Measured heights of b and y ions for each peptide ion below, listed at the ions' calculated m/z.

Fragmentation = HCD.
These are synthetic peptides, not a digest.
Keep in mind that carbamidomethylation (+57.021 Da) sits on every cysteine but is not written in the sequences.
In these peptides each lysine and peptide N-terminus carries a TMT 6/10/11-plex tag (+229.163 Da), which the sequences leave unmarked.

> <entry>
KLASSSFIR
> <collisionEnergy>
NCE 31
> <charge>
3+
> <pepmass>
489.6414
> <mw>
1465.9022
m/z (Th),int,Ion
175.12,64,y1
288.20,3,y2
294.22,22,b1^2
350.76,20,b2^2
386.28,26,b3^2
429.79,8,b4^2
435.27,2,y3
473.31,11,b5^2
516.83,69,b6^2
522.30,3,y4
587.43,2,b1
590.36,100,b7^2
609.34,6,y5
646.90,42,b8^2
696.37,21,y6
767.40,19,y7
880.49,17,y8
1032.65,3,b6
1179.71,4,b7
//

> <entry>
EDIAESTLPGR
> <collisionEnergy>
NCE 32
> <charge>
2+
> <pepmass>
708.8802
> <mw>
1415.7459
m/z (Th),int,Ion
175.12,33,y1
329.19,44,y3
359.21,33,b1
442.28,11,y4
474.24,100,b2
587.32,33,b3
630.36,56,y6
658.36,33,b4
759.40,22,y7
787.40,44,b5
830.44,33,y8
874.44,22,b6
943.52,78,y9
975.48,44,b7
1058.55,33,y10
1088.57,44,b8
1242.64,11,b10
//

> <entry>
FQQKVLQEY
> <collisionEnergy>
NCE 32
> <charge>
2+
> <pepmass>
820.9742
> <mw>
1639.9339
m/z (Th),int,Ion
182.08,6,y1
311.12,1,y2
377.24,19,b1
439.18,2,y3
495.81,36,b4^2
505.30,13,b2
545.34,63,b5^2
552.27,1,y4
601.89,72,b6^2
633.36,12,b3
665.92,100,b7^2
730.44,94,b8^2
990.61,10,b4
1008.59,9,y6
1089.68,11,b5
1136.65,8,y7
1202.77,10,b6
1264.71,12,y8
1330.82,1,b7
//